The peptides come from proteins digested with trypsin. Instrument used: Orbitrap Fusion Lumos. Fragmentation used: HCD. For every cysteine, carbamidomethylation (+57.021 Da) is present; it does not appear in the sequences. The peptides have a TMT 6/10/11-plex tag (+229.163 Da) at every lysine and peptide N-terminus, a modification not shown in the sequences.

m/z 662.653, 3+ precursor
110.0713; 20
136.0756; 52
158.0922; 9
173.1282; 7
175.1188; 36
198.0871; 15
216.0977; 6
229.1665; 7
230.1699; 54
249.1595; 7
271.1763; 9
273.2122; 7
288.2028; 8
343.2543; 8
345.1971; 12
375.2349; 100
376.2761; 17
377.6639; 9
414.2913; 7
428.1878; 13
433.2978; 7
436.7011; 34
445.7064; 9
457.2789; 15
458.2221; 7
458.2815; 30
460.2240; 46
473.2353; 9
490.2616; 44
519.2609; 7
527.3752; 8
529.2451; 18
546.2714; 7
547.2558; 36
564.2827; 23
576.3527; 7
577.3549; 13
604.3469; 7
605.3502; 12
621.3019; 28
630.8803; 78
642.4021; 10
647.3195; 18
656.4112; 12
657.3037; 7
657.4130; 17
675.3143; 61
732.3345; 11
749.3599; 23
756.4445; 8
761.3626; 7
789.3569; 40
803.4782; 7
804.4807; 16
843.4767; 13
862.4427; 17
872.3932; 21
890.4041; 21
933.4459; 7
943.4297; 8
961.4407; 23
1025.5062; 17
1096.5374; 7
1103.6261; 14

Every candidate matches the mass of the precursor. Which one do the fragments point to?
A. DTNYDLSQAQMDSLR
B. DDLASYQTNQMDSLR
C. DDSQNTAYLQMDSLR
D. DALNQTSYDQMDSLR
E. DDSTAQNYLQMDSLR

Candidate C. Matched fragment ions of the b and y series: 7 for A, 8 for B, 16 for C, 7 for D and 12 for E.

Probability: 99%
Fragment assignments:
375.2349: y3
675.3143: b4
230.1699: intact tag
136.0756: imm(Y)
460.2240: b2
490.2616: y4
789.3569: b5
547.2558: b3
175.1188: y1
621.3019: y5
749.3599: y6
961.4407: b7
890.4041: b6
872.3932: b6-H2O
647.3195: y11-H2O++
529.2451: b3-H2O
1025.5062: y8
862.4427: y7
198.0871: int SQ-H2O
345.1971: b1
732.3345: y6-NH3
473.2353: y4-NH3
158.0922: y1-NH3
271.1763: y2-NH3
943.4297: b7-H2O
288.2028: y2
657.3037: b4-H2O
761.3626: a5
1096.5374: y9
519.2609: a3
933.4459: a7
216.0977: int SQ